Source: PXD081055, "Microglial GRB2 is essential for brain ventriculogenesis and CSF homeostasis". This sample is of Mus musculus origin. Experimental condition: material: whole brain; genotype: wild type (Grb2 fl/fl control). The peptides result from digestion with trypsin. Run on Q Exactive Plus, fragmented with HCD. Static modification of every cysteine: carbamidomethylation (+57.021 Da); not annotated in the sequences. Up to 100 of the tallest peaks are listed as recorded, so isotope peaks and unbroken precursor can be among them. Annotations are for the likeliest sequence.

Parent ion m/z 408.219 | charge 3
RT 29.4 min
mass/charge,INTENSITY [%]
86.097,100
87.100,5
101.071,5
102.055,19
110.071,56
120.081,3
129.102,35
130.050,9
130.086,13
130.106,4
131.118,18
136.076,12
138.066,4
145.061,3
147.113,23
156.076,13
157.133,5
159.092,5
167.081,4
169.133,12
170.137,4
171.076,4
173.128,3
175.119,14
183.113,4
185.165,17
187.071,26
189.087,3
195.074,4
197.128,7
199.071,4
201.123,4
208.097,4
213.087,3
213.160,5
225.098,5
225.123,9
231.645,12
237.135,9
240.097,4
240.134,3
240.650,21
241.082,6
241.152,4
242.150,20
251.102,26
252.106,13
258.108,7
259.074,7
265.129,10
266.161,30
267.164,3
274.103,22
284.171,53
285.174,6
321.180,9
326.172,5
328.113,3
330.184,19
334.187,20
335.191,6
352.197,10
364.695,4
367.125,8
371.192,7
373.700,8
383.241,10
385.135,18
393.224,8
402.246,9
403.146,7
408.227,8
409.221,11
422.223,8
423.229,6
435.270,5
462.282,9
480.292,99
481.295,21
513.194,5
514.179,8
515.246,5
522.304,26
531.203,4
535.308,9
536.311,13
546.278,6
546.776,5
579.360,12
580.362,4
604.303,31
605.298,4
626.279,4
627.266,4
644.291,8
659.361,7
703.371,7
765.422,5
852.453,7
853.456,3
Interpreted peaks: y1 +K = 147.113 | y2 +H = 284.171 | y3 +V = 383.241 | y4 +P = 480.292 | y4++ = 240.650 | y5 +V = 579.360 | y7 +GE = 765.422 | y8 +S = 852.453 | b2 +LQ = 242.150 | b3 +E = 371.192 | b5 +SG = 515.246 | b6 +E = 644.291 | y1-H2O = 129.102 | y1-NH3 = 130.086 | y2-H2O = 266.161 | y4-H2O = 462.282 | y10-H2O++ = 546.278 | b2-NH3 = 225.123 | b6-H2O = 626.279 | b6-NH3 = 627.266 | int(ESG) = 274.103 | int(EVP) = 326.172 | int(PVH) = 334.187 | int(ESGE) = 403.146 | imm L/I = 86.097 | imm Q = 101.071 | imm E = 102.055 | imm H = 110.071 | imm L/I M+1 = 87.100 | y1-H2O M+1 = 130.106 | y4++ M+1 = 241.152 | y2-H2O M+1 = 267.164 | y2 M+1 = 285.174 | int(PVH) M+1 = 335.191 | y4 M+1 = 481.295 | y10-H2O++ M+1 = 546.776 | y5 M+1 = 580.362 | y8 M+1 = 853.456
Peptide candidates:
- LQESGEVPVHK: 99%
Modifications: none
Protein match: Protein lin-7 homolog A (Lin7a, Q8JZS0)
Species: Mus musculus
Measured neutral mass: 1221.635 Da
Order not shown by the fragments: L1-Q2